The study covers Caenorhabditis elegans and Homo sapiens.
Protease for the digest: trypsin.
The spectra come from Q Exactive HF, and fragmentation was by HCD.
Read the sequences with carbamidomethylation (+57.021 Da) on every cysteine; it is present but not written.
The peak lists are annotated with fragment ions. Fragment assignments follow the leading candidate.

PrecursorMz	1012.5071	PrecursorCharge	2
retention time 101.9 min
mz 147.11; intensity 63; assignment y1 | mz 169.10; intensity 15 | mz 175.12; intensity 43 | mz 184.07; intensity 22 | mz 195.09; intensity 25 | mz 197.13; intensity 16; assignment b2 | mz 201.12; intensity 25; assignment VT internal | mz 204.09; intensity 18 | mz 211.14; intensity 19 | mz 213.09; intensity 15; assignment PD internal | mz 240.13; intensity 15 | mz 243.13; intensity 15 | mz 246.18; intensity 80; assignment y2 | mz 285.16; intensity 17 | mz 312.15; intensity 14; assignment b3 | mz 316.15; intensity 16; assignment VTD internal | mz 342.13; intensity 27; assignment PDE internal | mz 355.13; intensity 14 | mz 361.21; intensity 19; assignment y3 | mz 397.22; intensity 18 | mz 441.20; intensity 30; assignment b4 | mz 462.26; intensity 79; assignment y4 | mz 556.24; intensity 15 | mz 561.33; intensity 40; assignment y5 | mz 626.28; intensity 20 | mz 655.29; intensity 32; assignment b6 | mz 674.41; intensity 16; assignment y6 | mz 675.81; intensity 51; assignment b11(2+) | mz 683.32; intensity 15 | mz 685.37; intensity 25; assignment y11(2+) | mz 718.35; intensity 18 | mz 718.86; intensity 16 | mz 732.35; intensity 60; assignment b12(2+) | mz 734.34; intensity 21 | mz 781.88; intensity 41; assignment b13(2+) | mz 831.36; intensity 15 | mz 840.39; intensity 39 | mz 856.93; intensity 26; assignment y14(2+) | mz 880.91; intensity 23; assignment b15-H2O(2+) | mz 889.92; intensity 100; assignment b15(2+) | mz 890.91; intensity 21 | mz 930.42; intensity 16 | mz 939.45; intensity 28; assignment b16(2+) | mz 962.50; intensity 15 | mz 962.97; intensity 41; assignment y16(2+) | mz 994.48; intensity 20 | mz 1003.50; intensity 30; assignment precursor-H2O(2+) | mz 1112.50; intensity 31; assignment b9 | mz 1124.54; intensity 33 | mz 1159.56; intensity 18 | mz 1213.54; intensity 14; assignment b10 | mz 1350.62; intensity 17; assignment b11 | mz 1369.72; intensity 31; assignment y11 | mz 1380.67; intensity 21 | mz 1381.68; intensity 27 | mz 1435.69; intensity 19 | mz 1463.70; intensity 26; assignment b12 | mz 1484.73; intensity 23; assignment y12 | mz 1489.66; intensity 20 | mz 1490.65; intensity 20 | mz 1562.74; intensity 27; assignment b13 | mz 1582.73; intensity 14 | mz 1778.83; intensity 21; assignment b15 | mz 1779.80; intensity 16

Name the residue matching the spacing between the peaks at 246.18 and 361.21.
The spacing of 115.03 matches aspartate (D), whose residue mass is 115.03.

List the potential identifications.
VPDEVDWRDTHLVTDVK, 0.99

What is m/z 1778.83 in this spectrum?
What appears at m/z 1778.83 is b15, namely the first 15 residues (VPDEVDWRDTHLVTD), charge 1+.

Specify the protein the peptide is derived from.
Cathepsin L-like (cpl-1, O45734, Caenorhabditis elegans), residues 120 to 136.